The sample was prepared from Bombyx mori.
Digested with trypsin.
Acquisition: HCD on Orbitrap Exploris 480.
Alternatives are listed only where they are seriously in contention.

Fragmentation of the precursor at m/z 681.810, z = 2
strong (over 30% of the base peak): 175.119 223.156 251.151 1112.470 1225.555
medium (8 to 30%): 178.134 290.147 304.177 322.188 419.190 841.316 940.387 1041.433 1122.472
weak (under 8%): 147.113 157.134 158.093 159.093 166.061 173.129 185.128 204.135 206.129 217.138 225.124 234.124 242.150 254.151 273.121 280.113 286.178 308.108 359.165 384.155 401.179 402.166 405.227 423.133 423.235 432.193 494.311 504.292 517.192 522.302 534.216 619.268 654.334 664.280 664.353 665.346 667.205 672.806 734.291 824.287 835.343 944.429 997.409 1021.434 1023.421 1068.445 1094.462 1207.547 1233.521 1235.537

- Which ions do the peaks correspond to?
  int(LA-CO) = 157.134; y1-NH3+ = 158.093; y1+ = 175.119; int(LA) = 185.128; a2+ = 223.156; b2+ = 251.151; y2-NH3+ = 273.121; int(C(+57.02)F-CO) = 280.113; int(LAT) = 286.178; y2+ = 290.147; b3-H2O+ = 304.177; int(C(+57.02)F) = 308.108; b3+ = 322.188; y3-H2O+ = 401.179; y3-NH3+ = 402.166; b4-H2O+ = 405.227; y3+ = 419.190; int(C(+57.02)FD) = 423.133; b4+ = 423.235; int(ATVC(+57.02)) = 432.193; a5+ = 494.311; b5-H2O+ = 504.292; y4-NH3+ = 517.192; b5+ = 522.302; y4+ = 534.216; precursor-H2O++ = 672.806; y6-NH3+ = 824.287; y6+ = 841.316; y7+ = 940.387; b8+ = 944.429; y8-H2O+ = 1023.421; y8+ = 1041.433; y9-H2O+ = 1094.462; y9+ = 1112.470; y10-H2O+ = 1207.547; y10+ = 1225.555

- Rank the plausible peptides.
    HLATVC(+57.02)FDEDR 99%

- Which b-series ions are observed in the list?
  b2, b3, b4, b5 and b8.

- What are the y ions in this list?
  y1, y2, y3, y4, y6, y7, y8, y9 and y10.

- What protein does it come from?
  DNA/RNA non-specific endonuclease domain-containing protein (A0A8R1WHH6), residues 137 to 147.

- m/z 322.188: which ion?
  The ion b3+ accounts for m/z 322.188: the first 3 residues (HLA), charge 1+.